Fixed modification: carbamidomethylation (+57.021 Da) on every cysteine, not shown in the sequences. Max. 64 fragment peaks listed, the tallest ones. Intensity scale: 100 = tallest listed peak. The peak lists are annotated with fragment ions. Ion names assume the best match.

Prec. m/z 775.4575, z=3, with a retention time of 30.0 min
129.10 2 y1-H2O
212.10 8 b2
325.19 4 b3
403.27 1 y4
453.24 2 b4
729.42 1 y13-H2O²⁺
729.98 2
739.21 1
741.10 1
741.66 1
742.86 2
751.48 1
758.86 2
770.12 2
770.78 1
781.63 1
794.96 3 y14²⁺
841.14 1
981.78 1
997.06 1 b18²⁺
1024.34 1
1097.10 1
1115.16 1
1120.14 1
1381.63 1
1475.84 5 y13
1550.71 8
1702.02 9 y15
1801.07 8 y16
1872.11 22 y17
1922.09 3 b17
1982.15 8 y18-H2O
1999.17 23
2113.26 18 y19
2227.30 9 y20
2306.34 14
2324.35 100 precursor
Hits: {"PNIQAVLLPKKTESHHKAKGK": "almost certain"}
Mods: none
Formula: C104H178N32O28
Precursor error: +0.8 ppm
Bond coverage: 10 of 20
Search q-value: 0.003
Neutral mass: 2323.351 Da
Residues the ladder does not order: P9-K17, K19-K21

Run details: Sample: Homo sapiens. Experimental condition: strain: Jurkat; material: cells; health: T-cell acute lymphoblastic leukemia; treatment: lysis with sodium deoxycholate; dose: 0.25% (w/v); extract: HLA class I immunoprecipitation (W6/32); fraction: pooled odd fractions. The samples were not digested with a protease. Spectra were acquired on Orbitrap Fusion Lumos.